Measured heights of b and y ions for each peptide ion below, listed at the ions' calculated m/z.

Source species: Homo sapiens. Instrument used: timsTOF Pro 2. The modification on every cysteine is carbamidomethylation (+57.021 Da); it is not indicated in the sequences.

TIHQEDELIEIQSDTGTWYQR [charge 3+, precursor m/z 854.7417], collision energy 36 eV
1. m=303.178;h=32 [y2+]
2. m=427.188;h=25 [b7++]
3. m=456.222;h=39 [y7++]
4. m=466.241;h=79 [y3+]
5. m=480.257;h=11 [b4+]
6. m=483.730;h=61 [b8++]
7. m=540.272;h=50 [b9++]
8. m=557.252;h=26 [y9++]
9. m=604.793;h=100 [b10++]
10. m=609.299;h=23 [b5+]
11. m=621.281;h=48 [y10++]
12. m=652.320;h=36 [y4+]
13. m=661.335;h=67 [b11++]
14. m=677.823;h=56 [y11++]
15. m=724.326;h=43 [b6+]
16. m=725.365;h=47 [b12++]
17. m=742.344;h=49 [y12++]
18. m=753.368;h=38 [y5+]
19. m=768.881;h=73 [b13++]
20. m=798.886;h=50 [y13++]
21. m=810.389;h=68 [y6+]
22. m=853.369;h=24 [b7+]
23. m=855.428;h=46 [y14++]
24. m=876.918;h=36 [b15++]
25. m=905.429;h=29 [b16++]
26. m=911.437;h=60 [y7+]
27. m=955.953;h=38 [b17++]
28. m=966.453;h=38 [b8+]
29. m=1026.464;h=27 [y8+]
30. m=1048.992;h=30 [b18++]
31. m=1079.537;h=32 [b9+]
32. m=1113.496;h=46 [y9+]
33. m=1194.553;h=38 [b20++]
34. m=1208.579;h=37 [b10+]
35. m=1241.555;h=49 [y10+]
36. m=1321.663;h=17 [b11+]
37. m=1354.639;h=22 [y11+]
38. m=1449.722;h=11 [b12+]
39. m=1483.681;h=16 [y12+]
40. m=1596.765;h=26 [y13+]

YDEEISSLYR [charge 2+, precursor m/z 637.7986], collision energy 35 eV
1. m=279.098;h=42 [b2+]
2. m=338.182;h=37 [y2+]
3. m=408.140;h=61 [b3+]
4. m=451.266;h=49 [y3+]
5. m=537.183;h=46 [b4+]
6. m=538.298;h=54 [y4+]
7. m=625.330;h=100 [y5+]
8. m=738.414;h=65 [y6+]
9. m=867.457;h=52 [y7+]
10. m=996.500;h=28 [y8+]
11. m=1111.527;h=71 [y9+]

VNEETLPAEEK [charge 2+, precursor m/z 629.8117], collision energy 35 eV
1. m=343.161;h=81 [b3+]
2. m=405.198;h=22 [y3+]
3. m=472.204;h=44 [b4+]
4. m=476.235;h=90 [y4+]
5. m=573.288;h=77 [y5+]
6. m=686.336;h=48 [b6+]
7. m=686.372;h=58 [y6+]
8. m=787.420;h=45 [y7+]
9. m=916.462;h=55 [y8+]
10. m=983.468;h=45 [b9+]
11. m=1045.505;h=100 [y9+]
12. m=1112.511;h=77 [b10+]
13. m=1159.548;h=67 [y10+]

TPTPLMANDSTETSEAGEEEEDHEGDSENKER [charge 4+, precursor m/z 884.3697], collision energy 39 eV
1. m=381.691;h=60 [y6++]
2. m=510.292;h=21 [b5+]
3. m=600.766;h=39 [y10++]
4. m=641.333;h=34 [b6+]
5. m=712.370;h=28 [b7+]
6. m=722.800;h=46 [y12++]
7. m=762.374;h=6 [y6+]
8. m=787.322;h=47 [y13++]
9. m=826.413;h=20 [b8+]
10. m=851.843;h=56 [y14++]
11. m=877.401;h=41 [y7+]
12. m=916.364;h=27 [y15++]
13. m=934.422;h=16 [y8+]
14. m=941.440;h=31 [b9+]
15. m=944.875;h=51 [y16++]
16. m=980.394;h=53 [y17++]
17. m=1028.472;h=22 [b10+]
18. m=1044.915;h=100 [y18++]
19. m=1088.431;h=97 [y19++]
20. m=1129.519;h=27 [b11+]
21. m=1138.955;h=50 [y20++]
22. m=1203.476;h=29 [y21++]
23. m=1254.000;h=48 [y22++]
24. m=1258.562;h=36 [b12+]
25. m=1297.516;h=54 [y23++]
26. m=1301.025;h=21 [b24++]
27. m=1315.551;h=16 [y11+]
28. m=1355.029;h=36 [y24++]
29. m=1359.610;h=30 [b13+]
30. m=1387.049;h=27 [b26++]
31. m=1646.721;h=5 [b16+]

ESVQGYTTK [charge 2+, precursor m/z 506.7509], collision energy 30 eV
1. m=248.160;h=19 [y2+]
2. m=349.208;h=46 [y3+]
3. m=444.209;h=37 [b4+]
4. m=512.271;h=48 [y4+]
5. m=569.293;h=100 [y5+]
6. m=664.294;h=35 [b6+]
7. m=697.352;h=46 [y6+]
8. m=796.420;h=46 [y7+]
9. m=883.452;h=24 [y8+]

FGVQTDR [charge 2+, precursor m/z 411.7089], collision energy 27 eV
1. m=290.146;h=44 [y2+]
2. m=391.194;h=58 [y3+]
3. m=519.252;h=42 [y4+]
4. m=618.321;h=71 [y5+]
5. m=675.342;h=100 [y6+]

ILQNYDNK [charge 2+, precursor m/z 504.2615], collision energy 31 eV
1. m=227.175;h=42 [b2+]
2. m=261.156;h=27 [y2+]
3. m=355.234;h=23 [b3+]
4. m=376.183;h=34 [y3+]
5. m=539.246;h=33 [y4+]
6. m=653.289;h=36 [y5+]
7. m=747.367;h=19 [b6+]
8. m=781.348;h=100 [y6+]
9. m=861.410;h=23 [b7+]
10. m=894.432;h=38 [y7+]

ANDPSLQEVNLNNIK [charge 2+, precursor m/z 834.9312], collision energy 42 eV
1. m=301.114;h=71 [b3+]
2. m=374.240;h=30 [y3+]
3. m=485.199;h=53 [b5+]
4. m=488.283;h=89 [y4+]
5. m=598.283;h=50 [b6+]
6. m=601.367;h=56 [y5+]
7. m=715.410;h=100 [y6+]
8. m=726.342;h=55 [b7+]
9. m=814.478;h=35 [y7+]
10. m=855.384;h=49 [b8+]
11. m=943.521;h=64 [y8+]
12. m=954.453;h=47 [b9+]
13. m=1071.579;h=42 [y9+]
14. m=1181.580;h=39 [b11+]
15. m=1368.748;h=53 [y12+]

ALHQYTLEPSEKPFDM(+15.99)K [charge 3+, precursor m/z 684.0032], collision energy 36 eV
1. m=294.148;h=64 [y2+]
2. m=322.187;h=58 [b3+]
3. m=327.152;h=54 [y5++]
4. m=409.175;h=42 [y3+]
5. m=450.246;h=34 [b4+]
6. m=478.745;h=52 [b8++]
7. m=527.272;h=51 [b9++]
8. m=547.763;h=82 [y9++]
9. m=613.309;h=45 [b5+]
10. m=653.296;h=77 [y5+]
11. m=699.357;h=75 [b12++]
12. m=714.357;h=50 [b6+]
13. m=719.350;h=55 [y12++]
14. m=781.391;h=45 [y6+]
15. m=800.882;h=70 [y13++]
16. m=827.441;h=9 [b7+]
17. m=864.911;h=98 [y14++]
18. m=933.441;h=61 [y15++]
19. m=956.484;h=100 [b8+]
20. m=997.466;h=55 [y8+]
21. m=1053.536;h=37 [b9+]
22. m=1094.519;h=95 [y9+]
23. m=1223.561;h=67 [y10+]
24. m=1269.611;h=33 [b11+]
25. m=1397.706;h=45 [b12+]
26. m=1437.693;h=14 [y12+]